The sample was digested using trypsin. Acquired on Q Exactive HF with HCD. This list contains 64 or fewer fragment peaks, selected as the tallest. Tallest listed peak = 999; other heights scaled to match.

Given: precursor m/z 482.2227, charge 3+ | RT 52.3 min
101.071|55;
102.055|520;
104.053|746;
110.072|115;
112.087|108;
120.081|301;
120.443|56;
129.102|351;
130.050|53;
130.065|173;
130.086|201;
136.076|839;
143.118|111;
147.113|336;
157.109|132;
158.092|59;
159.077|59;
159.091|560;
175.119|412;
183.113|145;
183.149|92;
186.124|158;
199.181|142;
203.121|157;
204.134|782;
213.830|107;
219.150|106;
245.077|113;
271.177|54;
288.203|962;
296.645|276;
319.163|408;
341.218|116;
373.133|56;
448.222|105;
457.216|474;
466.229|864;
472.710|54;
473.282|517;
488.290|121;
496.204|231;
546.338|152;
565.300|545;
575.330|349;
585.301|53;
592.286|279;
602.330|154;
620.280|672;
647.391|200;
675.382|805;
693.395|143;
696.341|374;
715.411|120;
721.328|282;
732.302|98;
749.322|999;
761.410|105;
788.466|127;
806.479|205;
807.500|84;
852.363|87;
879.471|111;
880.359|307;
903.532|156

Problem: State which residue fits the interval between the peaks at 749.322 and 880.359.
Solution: Measured gap 131.037 versus residue mass 131.040: a match to methionine (M).

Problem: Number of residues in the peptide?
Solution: The peptide is 12 residues long.

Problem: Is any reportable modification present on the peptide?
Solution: No, there is none to report.

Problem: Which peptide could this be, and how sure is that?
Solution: NREGYEMVFDGK
Assignment confidence: 99%

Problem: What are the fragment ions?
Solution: 102.055 immonium E | 104.053 immonium M | 112.087 immonium R-NH3 | 120.081 immonium F | 129.102 y1-H2O | 130.086 y1-NH3 | 136.076 immonium Y | 147.113 y1 | 186.124 y2-H2O | 204.134 y2 | 319.163 y3 | 448.222 y4-H2O | 457.216 b4 | 466.229 y4 | 565.300 y5 | 592.286 a5 | 620.280 b5 | 696.341 y6 | 721.328 a6 | 732.302 b6-NH3 | 749.322 b6 | 852.363 a7 | 880.359 b7

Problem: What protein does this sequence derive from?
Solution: Glutamate decarboxylase 2 (Gad2, P48320), residues 487 to 498.

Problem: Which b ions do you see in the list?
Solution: b4, b5, b6 and b7.